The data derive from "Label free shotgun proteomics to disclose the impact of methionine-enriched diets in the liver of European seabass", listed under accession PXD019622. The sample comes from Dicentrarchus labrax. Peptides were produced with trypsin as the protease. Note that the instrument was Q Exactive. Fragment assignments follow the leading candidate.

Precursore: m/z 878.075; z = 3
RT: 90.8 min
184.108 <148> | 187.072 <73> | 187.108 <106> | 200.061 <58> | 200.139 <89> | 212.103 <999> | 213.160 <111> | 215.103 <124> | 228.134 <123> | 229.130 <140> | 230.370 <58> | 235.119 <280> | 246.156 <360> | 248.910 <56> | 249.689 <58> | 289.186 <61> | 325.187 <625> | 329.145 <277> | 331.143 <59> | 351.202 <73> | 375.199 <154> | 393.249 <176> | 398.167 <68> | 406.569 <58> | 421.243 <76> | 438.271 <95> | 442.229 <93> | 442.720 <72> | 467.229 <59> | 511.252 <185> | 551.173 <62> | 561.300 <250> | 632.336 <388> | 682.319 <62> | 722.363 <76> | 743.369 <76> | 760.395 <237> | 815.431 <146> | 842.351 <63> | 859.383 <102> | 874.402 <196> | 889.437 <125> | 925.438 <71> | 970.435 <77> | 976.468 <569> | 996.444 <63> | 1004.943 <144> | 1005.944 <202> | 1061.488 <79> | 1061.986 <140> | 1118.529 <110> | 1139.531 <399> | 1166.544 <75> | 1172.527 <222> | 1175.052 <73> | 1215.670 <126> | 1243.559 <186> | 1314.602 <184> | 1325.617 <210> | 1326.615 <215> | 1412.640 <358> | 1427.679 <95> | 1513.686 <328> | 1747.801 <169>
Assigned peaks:
  246.156 y2 +AR
  375.199 y3 +E
  561.300 y5 +SV
  632.336 y6 +A
  760.395 y7 +Q
  889.437 y8 +E
  976.468 y9 +S
  1139.531 y10 +Y
  1325.617 y11 +W
  1412.640 y12 +S
  1513.686 y13 +T
  1747.801 y15 +PH
  874.402 y15^2
  1004.943 y17^2 +C(cam)T
  1061.488 y18^2 +I
  1175.052 y20^2 +NL
  187.072 b2 +DA
  398.167 b4 +PN
  511.252 b5 +L
  229.130 y2-NH3
  743.369 y7-NH3
  1166.544 y20-NH3^2
  184.108 int(PN-CO)
  187.108 int(SV)
  200.139 int(NL-CO)
  212.103 int(PN)
  228.134 int(NL)
  235.119 int(PH)
  325.187 int(PNL)
  329.145 int(EQA)
  438.271 int(PNLI)
  1061.986 y18^2 iso1
  1326.615 y11 iso1
What it could be:
1. DAPNLIC(cam)TPHTSWYSEQASVEAR (0.99)
Modified residues: carbamidomethylation on C7
Chemical formula: C113H170N32O39S
Explained intensity: 72%
Bond coverage: 17 of 22
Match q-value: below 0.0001
Protein: C-terminal-binding protein 1 (LOC127375152, A0A8C4FCI4)
Precursor neutral mass: 2631.203 Da